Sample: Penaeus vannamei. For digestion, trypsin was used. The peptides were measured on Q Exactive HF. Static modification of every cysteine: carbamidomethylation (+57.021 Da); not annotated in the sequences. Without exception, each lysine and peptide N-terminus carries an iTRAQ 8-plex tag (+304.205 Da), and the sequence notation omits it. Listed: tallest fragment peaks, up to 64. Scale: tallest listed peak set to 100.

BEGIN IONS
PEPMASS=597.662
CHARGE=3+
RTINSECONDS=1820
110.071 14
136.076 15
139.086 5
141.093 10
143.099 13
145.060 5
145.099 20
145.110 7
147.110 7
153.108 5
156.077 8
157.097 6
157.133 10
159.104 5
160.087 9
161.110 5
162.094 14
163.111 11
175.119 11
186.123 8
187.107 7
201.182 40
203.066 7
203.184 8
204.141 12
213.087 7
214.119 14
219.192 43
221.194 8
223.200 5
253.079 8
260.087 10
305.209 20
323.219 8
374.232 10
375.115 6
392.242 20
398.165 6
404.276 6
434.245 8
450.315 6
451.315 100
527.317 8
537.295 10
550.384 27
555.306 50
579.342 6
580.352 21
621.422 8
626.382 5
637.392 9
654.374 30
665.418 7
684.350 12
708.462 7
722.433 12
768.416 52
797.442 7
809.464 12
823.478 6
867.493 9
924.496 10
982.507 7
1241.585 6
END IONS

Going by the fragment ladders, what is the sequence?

The neutral mass calculated from the precursor m/z 597.662 and charge 3+ is 1789.964 Da.

y ladder from the C-terminus, baseline water + proton = 19.018:
y1 451.315: +432.297 = K(+304.21)
y2 550.384: +99.069 = V
y3 665.418: +115.034 = D
y4 722.433: +57.015 = G
y5 809.464: +87.031 = S
y6 924.496: +115.032 = D
Going from the last y ion to the whole peptide (MH+): 866.48 = residues left unassigned

Here is the b series, read from the N-terminus and starting from a proton (1.007):
b1 392.242: +391.235 = S with the terminal +304.21
b2 555.306: +163.064 = Y
b3 654.374: +99.068 = V
b4 768.416: +114.042 = N
b5 867.493: +99.077 = V
b6 982.507: +115.014 = D
b? 1241.585: +259.078 = residues left unassigned
The whole peptide (MH+ - H2O) lies 531.38 above the last b ion, matching a gap that could be K(+304.21) + V

Spectrum assigned to SYVNVDSGDVK (calc. 1789.967 Da).

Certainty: 0.99
Identified fragments: imm(Y) 136.08, internal SG 145.06, internal VN-CO 186.12, internal DS 203.07, internal VN 214.12, internal DSG 260.09, intact tag 305.21, internal DSGD 375.12, b1+ 392.24, y1+ 451.32, a2+ 527.32, b2-H2O+ 537.30, y2+ 550.38, b2+ 555.31, a3+ 626.38, b3+ 654.37, y3+ 665.42, y4+ 722.43, b4+ 768.42, y5+ 809.46, b5+ 867.49, y6+ 924.50, b6+ 982.51, b9+ 1241.59